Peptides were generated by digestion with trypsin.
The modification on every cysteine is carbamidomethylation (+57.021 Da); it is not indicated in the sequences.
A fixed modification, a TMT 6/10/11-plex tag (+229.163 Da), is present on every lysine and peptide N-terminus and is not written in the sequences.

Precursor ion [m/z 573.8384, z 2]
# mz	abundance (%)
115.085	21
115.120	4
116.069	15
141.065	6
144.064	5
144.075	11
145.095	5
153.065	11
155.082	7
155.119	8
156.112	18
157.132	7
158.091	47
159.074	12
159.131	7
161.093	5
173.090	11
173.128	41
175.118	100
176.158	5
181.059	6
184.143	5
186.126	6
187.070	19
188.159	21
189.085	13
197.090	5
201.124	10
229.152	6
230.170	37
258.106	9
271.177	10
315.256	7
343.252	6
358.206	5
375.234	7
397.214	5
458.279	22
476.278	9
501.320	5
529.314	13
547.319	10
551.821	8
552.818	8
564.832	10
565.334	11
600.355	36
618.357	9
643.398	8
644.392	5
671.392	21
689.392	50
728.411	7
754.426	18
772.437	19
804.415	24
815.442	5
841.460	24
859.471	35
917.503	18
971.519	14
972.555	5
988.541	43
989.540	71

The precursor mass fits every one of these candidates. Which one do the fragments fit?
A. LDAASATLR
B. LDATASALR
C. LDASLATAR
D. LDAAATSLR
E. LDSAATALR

Answer: D

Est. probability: 99%
Marked peaks:
- 175.118: y1
- 375.234: y3
- 476.278: y4
- 547.319: y5
- 618.357: y6
- 689.392: y7
- 804.415: y8
- 343.252: b1
- 458.279: b2
- 529.314: b3
- 600.355: b4
- 671.392: b5
- 772.437: b6
- 859.471: b7
- 972.555: b8
- 158.091: y1-NH3
- 271.177: y2-NH3
- 358.206: y3-NH3
- 754.426: b6-H2O
- 841.460: b7-H2O
- 315.256: a1
- 501.320: a3
- 643.398: a5
- 564.832: p-H2O 2+
- 145.095: int AT-CO
- 155.082: int AT-H2O
- 159.074: int DA-CO
- 161.093: int TS-CO
- 173.090: int AT
- 173.128: int SL-CO
- 187.070: int DA
- 189.085: int TS
- 201.124: int SL
- 258.106: int DAA
- 230.170: cleaved tag
- 565.334: p-H2O 2+ iso1